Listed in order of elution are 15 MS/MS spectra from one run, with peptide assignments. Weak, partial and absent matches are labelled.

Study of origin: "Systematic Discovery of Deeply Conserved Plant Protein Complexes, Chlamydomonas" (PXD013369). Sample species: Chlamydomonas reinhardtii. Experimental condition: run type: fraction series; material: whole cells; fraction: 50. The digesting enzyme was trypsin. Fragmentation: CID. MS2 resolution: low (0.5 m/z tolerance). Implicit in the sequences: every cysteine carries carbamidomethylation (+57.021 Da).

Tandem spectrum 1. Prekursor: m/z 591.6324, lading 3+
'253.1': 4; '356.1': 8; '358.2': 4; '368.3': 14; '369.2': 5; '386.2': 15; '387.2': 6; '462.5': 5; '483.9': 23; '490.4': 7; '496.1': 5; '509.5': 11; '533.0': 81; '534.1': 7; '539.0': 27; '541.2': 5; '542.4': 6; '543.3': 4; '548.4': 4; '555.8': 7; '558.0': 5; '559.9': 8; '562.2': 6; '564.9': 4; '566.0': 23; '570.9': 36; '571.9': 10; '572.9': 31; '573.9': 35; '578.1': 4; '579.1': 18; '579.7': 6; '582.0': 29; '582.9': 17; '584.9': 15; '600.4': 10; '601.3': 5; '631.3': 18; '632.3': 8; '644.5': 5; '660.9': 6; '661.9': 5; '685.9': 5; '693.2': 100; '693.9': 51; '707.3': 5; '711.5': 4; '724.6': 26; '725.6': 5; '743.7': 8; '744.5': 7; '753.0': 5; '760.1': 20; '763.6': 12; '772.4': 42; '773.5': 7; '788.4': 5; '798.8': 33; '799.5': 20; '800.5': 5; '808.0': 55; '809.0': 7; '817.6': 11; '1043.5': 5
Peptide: HDAPPLPAEDQPEAKR as its M+2 isotope, very high
Intensity explained: 28%; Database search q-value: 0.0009; Protein's organism: Chlamydomonas reinhardtii
Ions assigned: b2 253.1 | b15^3 533.0 | y10^2 570.9 | y5 600.4 | y5 13C 601.3 | b6 631.3 | b6 13C 632.3 | y13^2 724.6 | y14^2 760.1 | b15^2 798.8 | b8 799.5 | b8 13C 800.5 | y15^2 817.6

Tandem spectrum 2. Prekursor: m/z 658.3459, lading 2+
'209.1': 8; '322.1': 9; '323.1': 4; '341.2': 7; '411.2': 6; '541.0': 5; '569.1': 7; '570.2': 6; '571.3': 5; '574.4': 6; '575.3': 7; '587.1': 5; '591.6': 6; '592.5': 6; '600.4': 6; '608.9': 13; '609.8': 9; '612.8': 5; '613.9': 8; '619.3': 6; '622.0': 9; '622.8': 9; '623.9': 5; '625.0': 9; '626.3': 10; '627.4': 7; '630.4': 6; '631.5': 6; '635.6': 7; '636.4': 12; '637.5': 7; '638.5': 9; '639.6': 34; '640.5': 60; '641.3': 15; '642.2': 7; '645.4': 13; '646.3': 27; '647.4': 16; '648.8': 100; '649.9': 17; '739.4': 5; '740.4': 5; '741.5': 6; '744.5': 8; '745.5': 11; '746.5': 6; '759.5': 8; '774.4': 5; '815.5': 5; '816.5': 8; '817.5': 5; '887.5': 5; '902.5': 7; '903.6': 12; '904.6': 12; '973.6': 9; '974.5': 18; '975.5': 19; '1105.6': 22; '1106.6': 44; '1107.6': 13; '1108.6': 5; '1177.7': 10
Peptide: HAMASAVAASAAVR as its M+3 isotope, high
Intensity explained: 11%; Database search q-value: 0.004; Protein's organism: Chlamydomonas reinhardtii
Ions assigned: b2 209.1 | b3-H2O 322.1 | b4 411.2 | b6 569.1 | y6 574.4 | y7 645.4 | b8 739.4 | y8 744.5 | y9 815.5 | y10 902.5 | y11 973.6

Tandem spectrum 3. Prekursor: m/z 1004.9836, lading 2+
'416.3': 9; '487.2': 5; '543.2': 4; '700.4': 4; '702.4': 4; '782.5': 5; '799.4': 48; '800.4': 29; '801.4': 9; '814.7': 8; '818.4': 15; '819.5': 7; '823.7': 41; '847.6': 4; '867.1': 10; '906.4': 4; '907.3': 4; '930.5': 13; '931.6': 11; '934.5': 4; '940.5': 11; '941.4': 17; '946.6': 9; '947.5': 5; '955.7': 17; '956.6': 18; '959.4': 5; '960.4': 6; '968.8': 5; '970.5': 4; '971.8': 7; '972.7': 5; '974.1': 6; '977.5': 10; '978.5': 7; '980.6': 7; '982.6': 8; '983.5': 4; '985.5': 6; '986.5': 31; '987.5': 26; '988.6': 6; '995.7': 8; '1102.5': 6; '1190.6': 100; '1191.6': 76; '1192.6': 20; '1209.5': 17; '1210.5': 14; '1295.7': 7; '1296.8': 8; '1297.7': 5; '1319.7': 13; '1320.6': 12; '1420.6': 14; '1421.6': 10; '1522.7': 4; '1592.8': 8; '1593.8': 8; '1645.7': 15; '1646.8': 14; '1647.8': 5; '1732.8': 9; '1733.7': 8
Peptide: FKSPQTEPYMPSQAPGSR as its M+1 isotope, very high
Intensity explained: 57%; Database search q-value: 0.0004; Protein's organism: Chlamydomonas reinhardtii
Ions assigned: y4 416.3 | y5 487.2 | y7 702.4 | y8-NH3 782.5 | y8 799.4 | b7 818.4 | b7 13C 819.5 | y15^2 823.7 | y16^2 867.1 | y9 930.5 | p-H2O^2 995.7 | y11 1190.6 | y11 13C 1191.6 | b10 1209.5 | b10 13C 1210.5 | y12 1319.7 | y12 13C 1320.6 | y13 1420.6 | y13 13C 1421.6 | b14 1592.8 | b14 13C 1593.8 | y15 1645.7 | y15 13C 1646.8 | y16 1732.8 | y16 13C 1733.7

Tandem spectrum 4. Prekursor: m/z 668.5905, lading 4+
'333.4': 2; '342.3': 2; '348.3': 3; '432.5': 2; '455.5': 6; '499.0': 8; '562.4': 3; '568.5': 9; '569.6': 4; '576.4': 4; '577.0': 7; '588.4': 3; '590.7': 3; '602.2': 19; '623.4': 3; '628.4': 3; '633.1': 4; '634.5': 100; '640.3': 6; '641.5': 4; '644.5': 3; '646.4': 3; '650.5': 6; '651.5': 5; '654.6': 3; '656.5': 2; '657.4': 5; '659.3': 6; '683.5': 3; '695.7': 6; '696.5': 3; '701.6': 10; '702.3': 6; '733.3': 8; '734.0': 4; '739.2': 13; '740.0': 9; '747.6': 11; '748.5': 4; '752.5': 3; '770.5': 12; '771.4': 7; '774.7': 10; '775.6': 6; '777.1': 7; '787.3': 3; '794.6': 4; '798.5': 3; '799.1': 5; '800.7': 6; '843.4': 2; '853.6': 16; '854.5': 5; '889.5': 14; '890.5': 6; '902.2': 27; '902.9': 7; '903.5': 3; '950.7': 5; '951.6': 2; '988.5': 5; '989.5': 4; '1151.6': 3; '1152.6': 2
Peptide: AAQALLDSPPPDPDAGNREDLTHLR as its M+2 isotope, very high
Intensity explained: 49%; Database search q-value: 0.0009
Ions assigned: b4 342.3 | b5 455.5 | y13^3 499.0 | b6 568.5 | b6 13C 569.6 | y17^3 634.5 | b7 683.5 | y19^3 701.6 | y20^3 or y13-NH3^2 739.2 | y13^2 747.6 | b8-H2O 752.5 | b8 770.5 | b8 13C 771.4 | y15^2 853.6 | y16^2 902.2

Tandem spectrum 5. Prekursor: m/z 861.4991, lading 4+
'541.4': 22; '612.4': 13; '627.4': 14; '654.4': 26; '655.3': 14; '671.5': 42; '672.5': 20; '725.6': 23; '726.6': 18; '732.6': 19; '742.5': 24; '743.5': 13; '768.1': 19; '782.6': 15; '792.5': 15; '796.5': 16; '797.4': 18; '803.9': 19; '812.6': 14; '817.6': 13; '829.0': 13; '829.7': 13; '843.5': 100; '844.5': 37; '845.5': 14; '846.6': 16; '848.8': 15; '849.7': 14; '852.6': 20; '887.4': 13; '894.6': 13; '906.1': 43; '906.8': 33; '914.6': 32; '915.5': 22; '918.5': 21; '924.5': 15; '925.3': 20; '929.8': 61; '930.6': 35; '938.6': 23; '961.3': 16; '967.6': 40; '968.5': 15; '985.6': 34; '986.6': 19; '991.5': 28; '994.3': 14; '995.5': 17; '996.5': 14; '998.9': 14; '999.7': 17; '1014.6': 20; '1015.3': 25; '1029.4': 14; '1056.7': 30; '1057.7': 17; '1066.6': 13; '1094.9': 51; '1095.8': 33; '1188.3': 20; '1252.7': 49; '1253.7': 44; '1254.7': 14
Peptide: ADVLAAIAGGVKPGSAAAAKPAATKPVAAATAPAAATLK as its M+3 isotope, high
Intensity explained: 55%; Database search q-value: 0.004
Ions assigned: b6 541.4 | y7 671.5 | y7 13C 672.5 | b17^2 or b8 725.6 | y8 742.5 | y8 13C 743.5 | b9 782.6 | b19^2 796.5 | y18^2 812.6 | y9 843.5 | y9 13C 844.5 | y31^3 906.1 | y10 914.6 | y10 13C 915.5 | y20^2 925.3 | y32^3 929.8 | b11 938.6 | y33^3 or y11-H2O 967.6 | y11 985.6 | y11 13C 986.6 | y12 1056.7 | y12 13C 1057.7 | b12 1066.6 | b25^2 1094.9 | y14 1252.7 | y14 13C 1253.7

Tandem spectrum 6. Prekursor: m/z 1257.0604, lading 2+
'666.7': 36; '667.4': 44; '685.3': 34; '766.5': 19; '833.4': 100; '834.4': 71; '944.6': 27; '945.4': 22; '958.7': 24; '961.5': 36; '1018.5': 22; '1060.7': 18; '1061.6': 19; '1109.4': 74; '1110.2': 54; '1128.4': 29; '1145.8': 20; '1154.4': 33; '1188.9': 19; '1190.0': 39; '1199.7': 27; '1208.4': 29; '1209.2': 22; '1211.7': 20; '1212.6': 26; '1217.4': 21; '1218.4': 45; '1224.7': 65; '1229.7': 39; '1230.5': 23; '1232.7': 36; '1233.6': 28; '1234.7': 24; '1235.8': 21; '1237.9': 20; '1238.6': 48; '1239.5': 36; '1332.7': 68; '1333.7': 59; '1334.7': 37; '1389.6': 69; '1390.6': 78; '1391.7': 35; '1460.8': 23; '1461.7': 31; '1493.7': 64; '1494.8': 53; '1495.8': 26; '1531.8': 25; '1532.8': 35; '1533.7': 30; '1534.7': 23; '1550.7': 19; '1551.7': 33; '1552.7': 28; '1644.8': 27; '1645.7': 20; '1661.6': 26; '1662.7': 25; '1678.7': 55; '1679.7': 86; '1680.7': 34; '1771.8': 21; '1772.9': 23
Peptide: NAAGMETDEVNM[+15.9949]GDVQPDYTIPK as its M+2 isotope, high
Intensity explained: 21%; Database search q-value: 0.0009; Protein's organism: Chlamydomonas reinhardtii
Ions assigned: y7 833.4 | y8 961.5 | b10 1018.5 | y9 1060.7 | y11 1232.7 | y11 13C 1233.6 | y13 1493.7 | y13 13C 1494.8 | b15 1550.7 | b16-NH3 1661.6 | b16-NH3 13C 1662.7 | b16 1678.7

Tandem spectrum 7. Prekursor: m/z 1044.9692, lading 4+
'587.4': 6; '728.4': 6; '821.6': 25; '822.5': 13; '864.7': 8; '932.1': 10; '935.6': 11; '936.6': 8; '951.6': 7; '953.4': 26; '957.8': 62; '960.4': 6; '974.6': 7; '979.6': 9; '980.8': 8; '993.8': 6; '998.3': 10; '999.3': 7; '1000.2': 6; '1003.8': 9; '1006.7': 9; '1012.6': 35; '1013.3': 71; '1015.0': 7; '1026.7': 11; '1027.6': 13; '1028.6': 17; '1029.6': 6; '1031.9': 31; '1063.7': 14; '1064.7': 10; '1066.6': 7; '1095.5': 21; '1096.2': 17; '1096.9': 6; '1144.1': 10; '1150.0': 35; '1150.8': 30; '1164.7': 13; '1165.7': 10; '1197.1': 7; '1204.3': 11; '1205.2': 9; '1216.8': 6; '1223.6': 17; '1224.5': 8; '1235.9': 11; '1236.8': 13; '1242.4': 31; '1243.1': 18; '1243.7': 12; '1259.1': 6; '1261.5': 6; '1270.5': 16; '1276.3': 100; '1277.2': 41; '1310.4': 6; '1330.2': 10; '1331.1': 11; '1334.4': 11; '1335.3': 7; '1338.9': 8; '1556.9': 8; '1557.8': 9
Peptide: WYTGGYYSSNTCGTCHNHAMVAVGYTATGANPHWLIR as its M+3 isotope, low or WYTGGYYSSNTCGTCHNHAMVAVGYTATGAN[+0.9840]PHWLIR as its M+2 isotope, very low or WYTGGYYSSN[+0.9840]TCGTCHNHAMVAVGYTATGANPHWLIR as its M+2 isotope, very low or WYTGGYYSSNTCGTCHN[+0.9840]HAMVAVGYTATGANPHWLIR as its M+2 isotope, very low
Protein's organism: Chlamydomonas reinhardtii
Ions assigned, assuming the first: y4 587.4 | b6 728.4 | y6 821.6 | y6 13C 822.5 | y7 935.6 | y7 13C 936.6 | b8-H2O 960.4 | y8 1006.7 | y19^2 1015.0 | y9 1063.7 | y9 13C 1064.7 | y30^3 1095.5 | y31^3 1150.0 | y10 1164.7 | y10 13C 1165.7 | y32^3 1204.3 | y11 1235.9 | y14 1556.9 | y14 13C 1557.8

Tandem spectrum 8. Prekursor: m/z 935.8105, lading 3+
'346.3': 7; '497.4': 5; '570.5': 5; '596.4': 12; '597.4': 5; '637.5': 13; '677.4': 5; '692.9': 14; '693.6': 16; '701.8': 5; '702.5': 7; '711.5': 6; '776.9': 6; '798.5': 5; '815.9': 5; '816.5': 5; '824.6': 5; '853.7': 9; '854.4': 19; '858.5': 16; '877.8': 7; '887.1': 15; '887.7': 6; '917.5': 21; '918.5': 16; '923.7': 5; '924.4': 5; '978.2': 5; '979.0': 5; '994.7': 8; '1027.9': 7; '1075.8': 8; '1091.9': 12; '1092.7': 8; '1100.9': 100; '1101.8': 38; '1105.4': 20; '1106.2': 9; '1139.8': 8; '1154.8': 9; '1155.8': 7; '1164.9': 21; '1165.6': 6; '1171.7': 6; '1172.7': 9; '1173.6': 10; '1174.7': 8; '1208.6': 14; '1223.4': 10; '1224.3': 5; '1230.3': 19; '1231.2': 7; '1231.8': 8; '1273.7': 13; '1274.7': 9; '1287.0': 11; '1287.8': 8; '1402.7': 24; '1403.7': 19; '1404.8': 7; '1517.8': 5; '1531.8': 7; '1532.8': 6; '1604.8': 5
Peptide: TMLMKPDIMLLDEPTNHLDVHNVK as its M+1 isotope, very high
Intensity explained: 51%; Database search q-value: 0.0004; Protein's organism: Chlamydomonas reinhardtii
Ions assigned: b3 346.3 | y4 497.4 | y5 596.4 | y5 13C 597.4 | y11^2 637.5 | b6 702.5 | y6 711.5 | y20^3 776.9 | y7 824.6 | y22^3 858.5 | b23^3 887.1 | y17^2 994.7 | y9 1075.8 | y19^2 1100.9 | b19^2 1105.4 | b20^2 1154.8 | y20^2 1164.9 | b21^2 1223.4 | y21^2 1230.3 | y11 1273.7 | y11 13C 1274.7 | y22^2 1287.0 | y12 or b12 1402.7 | y13 1517.8 | b13 1531.8 | b13 13C 1532.8

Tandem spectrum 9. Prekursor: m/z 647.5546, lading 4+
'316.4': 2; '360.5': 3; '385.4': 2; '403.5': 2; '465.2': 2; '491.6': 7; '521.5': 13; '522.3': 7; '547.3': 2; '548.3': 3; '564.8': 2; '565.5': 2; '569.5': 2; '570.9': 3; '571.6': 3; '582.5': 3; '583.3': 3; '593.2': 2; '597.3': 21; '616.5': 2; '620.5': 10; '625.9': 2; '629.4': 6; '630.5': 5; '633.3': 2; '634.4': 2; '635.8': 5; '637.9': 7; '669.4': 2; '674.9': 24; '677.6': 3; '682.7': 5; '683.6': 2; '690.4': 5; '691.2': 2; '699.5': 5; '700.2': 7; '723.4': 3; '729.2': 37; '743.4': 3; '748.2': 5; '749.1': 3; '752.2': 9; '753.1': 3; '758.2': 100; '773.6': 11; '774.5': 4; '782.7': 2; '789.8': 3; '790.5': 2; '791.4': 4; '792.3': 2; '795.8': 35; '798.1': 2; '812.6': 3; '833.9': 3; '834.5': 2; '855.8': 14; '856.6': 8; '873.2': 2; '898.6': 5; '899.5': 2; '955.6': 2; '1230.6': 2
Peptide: SDISYYLNSHHIDIHNWMAGGR as its M+1 isotope, high
Intensity explained: 48%; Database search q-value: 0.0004; Protein's organism: Chlamydomonas reinhardtii
Ions assigned: y9^2 521.5 | b5-H2O 548.3 | b6 729.2 | y19^3 758.2 | b13^2 773.6 | y7 791.4 | y7 13C 792.3 | y20^3 795.8 | b15^2 898.6 | b16^2 955.6

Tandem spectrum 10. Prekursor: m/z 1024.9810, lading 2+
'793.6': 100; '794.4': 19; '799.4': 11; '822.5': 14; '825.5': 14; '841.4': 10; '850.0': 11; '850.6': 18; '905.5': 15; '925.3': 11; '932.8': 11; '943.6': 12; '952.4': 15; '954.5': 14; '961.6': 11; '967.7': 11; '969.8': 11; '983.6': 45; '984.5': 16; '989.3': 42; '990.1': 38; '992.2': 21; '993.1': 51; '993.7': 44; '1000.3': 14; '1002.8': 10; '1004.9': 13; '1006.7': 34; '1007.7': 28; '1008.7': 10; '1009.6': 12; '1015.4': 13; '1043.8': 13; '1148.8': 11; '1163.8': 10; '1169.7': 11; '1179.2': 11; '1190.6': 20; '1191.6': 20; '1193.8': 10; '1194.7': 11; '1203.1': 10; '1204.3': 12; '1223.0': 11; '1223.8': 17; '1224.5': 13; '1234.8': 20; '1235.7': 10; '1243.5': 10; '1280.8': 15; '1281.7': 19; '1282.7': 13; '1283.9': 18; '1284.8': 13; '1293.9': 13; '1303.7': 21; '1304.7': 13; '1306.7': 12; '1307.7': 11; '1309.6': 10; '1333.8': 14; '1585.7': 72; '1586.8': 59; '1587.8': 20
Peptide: EGYLPGQLYDLDSEYGTK as its M+1 isotope, very low
Ions assigned: y14^2 793.6 | y7 799.4 | b8-NH3 841.4 | y15^2 850.0 | p-H2O^2 1015.4 | y10 1190.6 | y11 1303.7 | y11 13C 1304.7 | y14 1585.7 | y14 13C 1586.8

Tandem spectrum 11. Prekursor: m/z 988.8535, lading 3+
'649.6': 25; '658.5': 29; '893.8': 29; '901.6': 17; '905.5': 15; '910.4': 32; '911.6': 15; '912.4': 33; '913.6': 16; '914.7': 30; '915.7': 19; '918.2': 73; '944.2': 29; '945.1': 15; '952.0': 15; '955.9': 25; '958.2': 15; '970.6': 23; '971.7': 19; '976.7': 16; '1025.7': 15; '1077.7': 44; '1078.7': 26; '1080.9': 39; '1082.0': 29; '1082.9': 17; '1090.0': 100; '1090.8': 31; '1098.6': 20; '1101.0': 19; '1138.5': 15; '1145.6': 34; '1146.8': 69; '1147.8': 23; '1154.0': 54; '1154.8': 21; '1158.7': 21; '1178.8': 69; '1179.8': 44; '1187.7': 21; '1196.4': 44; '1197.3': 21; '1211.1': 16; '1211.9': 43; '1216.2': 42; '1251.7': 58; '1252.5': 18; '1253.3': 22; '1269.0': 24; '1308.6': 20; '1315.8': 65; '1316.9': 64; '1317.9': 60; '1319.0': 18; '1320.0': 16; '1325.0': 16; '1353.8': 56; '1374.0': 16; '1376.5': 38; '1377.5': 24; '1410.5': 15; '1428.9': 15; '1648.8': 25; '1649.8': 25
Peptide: VINTDDKPFDFTAALHTYIEVLEIAK as its M+1 isotope, very high
Intensity explained: 54%; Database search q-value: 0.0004
Ions assigned: b6 or y11^2 658.5 | b16^2 893.8 | y16^2 910.4 | y8 914.7 | y8 13C 915.7 | y24^3 918.2 | b17^2 944.2 | y25^3 955.9 | b18^2 1025.7 | y9 1077.7 | y9 13C 1078.7 | y19^2 1090.0 | b10 1145.6 | b20^2 1146.8 | y20^2 1154.0 | y10 1178.8 | y10 13C 1179.8 | b21^2 1196.4 | y21^2 1211.1 | y22^2 1269.0 | y11 1315.8 | y11 13C 1316.9 | b24^2 1374.0 | y24^2 1376.5 | y12 1428.9 | b15 1648.8 | b15 13C 1649.8

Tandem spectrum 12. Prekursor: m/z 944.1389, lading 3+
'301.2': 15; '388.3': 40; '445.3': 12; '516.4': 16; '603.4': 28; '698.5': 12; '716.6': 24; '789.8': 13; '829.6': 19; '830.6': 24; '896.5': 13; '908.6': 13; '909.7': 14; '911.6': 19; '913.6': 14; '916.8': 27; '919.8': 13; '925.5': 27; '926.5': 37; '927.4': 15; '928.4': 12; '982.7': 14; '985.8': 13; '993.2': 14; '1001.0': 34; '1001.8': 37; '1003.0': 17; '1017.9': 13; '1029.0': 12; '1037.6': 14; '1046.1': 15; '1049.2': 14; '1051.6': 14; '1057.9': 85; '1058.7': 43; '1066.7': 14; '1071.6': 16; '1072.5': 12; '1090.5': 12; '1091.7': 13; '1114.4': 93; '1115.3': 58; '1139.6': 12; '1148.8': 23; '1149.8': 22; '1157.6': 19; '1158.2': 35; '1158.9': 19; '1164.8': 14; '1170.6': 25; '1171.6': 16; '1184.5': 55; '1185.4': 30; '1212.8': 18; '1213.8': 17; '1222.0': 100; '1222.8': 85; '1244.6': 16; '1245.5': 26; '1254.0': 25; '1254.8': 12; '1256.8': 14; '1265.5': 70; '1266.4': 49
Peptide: YCPIYTLCVGNAFGEAALLLSAGSPGK as its M+1 isotope, very high
Intensity explained: 49%; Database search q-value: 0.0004; Protein's organism: Chlamydomonas reinhardtii
Ions assigned: y3 301.2 | y4 388.3 | y5 445.3 | y6 516.4 | y7 603.4 | y8-H2O 698.5 | y8 716.6 | y9 829.6 | y18^2 830.6 | b7 911.6 | b18^2 1001.0 | b19^2 1057.9 | y12-H2O 1066.7 | b8 1071.6 | b8 13C 1072.5 | b20^2 1114.4 | y23^2 or b21-H2O^2 1148.8 | b21^2 1157.6 | b9 1170.6 | b9 13C 1171.6 | b22-H2O^2 1184.5 | b23-H2O^2 1212.8 | b23^2 1222.0 | y25^2 1254.0 | b24^2 1265.5

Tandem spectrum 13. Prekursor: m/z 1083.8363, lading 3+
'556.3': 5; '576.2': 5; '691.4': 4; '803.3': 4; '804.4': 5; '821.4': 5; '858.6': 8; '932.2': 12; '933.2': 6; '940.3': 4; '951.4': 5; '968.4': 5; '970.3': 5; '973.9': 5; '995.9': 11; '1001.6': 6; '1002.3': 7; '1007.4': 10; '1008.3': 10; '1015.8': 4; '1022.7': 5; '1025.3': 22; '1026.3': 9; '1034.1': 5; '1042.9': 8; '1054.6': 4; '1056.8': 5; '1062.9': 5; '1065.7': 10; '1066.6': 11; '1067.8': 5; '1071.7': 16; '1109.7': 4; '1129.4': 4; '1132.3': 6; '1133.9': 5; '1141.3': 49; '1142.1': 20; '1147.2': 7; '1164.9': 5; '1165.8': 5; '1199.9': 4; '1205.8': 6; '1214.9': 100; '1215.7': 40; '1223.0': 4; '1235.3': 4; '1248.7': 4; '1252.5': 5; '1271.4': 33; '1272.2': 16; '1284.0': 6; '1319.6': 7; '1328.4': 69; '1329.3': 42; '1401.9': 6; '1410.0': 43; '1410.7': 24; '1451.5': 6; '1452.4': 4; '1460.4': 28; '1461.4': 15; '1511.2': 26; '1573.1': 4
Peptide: DLTTYNLFMTWFSDFAMN[+0.9840]YGHHPAIQK, moderate or DLTTYNLFMTWFSDFAMNYGHHPAIQK as its M+1 isotope, very low
Protein's organism: Chlamydomonas reinhardtii
Ions assigned, assuming the first: y5 556.3 | b5-H2O 576.2 | b6-NH3 691.4 | b7-H2O 803.3 | b7 821.4 | y16^2 932.2 | b8-NH3 951.4 | y17^2 1025.3 | b17^2 1042.9 | y19^2 1141.3 | y10 1165.8 | y20^2 1214.9 | y21^2 1271.4 | y22^2 1328.4 | y23^2 1410.0 | y24^2 1460.4 | y25^2 1511.2

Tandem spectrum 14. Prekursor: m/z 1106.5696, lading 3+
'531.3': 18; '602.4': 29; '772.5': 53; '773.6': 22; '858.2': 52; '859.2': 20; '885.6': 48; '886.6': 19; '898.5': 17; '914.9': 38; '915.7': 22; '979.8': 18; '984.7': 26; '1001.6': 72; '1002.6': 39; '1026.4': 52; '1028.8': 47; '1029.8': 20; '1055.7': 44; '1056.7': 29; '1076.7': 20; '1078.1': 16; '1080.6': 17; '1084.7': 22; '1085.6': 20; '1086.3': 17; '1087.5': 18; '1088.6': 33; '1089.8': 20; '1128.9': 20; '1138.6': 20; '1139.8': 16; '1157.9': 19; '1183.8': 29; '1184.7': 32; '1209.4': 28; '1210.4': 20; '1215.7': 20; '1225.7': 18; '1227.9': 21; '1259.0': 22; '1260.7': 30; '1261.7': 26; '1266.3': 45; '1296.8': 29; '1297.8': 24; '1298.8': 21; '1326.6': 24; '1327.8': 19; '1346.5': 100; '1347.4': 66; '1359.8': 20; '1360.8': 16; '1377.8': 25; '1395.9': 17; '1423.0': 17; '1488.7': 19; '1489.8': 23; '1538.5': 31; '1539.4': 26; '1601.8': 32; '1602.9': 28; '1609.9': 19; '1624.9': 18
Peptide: DSVAVVDLYNAIVELPDATDLTPQTVADVGSK as its M+2 isotope, high
Intensity explained: 28%; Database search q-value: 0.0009; Protein's organism: Chlamydomonas reinhardtii
Ions assigned: y17^2 858.2 | b17-H2O^2 898.5 | y18^2 914.9 | y10-NH3 or b19-H2O^2 984.7 | y10 1001.6 | y10 13C 1002.6 | y20^2 1028.8 | y12 1215.7 | b12 1260.7 | b12 13C 1261.7 | b13 1359.8 | b13 13C 1360.8 | y27^2 1423.0 | b14 1488.7 | b15 1601.8 | b15 13C 1602.9

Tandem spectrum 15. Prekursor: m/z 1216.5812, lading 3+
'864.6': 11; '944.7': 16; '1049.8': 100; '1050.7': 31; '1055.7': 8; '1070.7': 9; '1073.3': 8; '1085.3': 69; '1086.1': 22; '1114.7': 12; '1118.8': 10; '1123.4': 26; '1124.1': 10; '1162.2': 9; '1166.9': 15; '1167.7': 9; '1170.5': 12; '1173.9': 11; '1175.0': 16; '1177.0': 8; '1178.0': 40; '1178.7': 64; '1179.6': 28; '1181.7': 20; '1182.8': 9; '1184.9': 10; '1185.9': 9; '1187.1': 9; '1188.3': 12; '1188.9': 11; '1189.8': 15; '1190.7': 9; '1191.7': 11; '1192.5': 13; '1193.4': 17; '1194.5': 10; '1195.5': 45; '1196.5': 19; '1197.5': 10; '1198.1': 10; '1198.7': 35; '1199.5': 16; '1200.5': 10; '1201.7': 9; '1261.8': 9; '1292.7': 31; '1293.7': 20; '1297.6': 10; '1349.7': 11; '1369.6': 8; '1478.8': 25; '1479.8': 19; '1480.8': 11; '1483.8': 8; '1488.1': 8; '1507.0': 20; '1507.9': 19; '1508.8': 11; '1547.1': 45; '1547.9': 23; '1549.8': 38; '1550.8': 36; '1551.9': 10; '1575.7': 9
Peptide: VEVQVPDAGGNLIWAPLCPAFDGDESFVADVACK as its M+1 isotope, low
Ions assigned: y17^2 944.7 | y19^2 1049.8 | y20^2 1085.3 | y21^2 1178.0 | b24^2 1261.8 | b13 1292.7 | b13 13C 1293.7 | y12 1297.6 | b26^2 1369.6 | b14 1478.8 | b14 13C 1479.8 | y29^2 1547.1 | b15 1549.8 | b15 13C 1550.8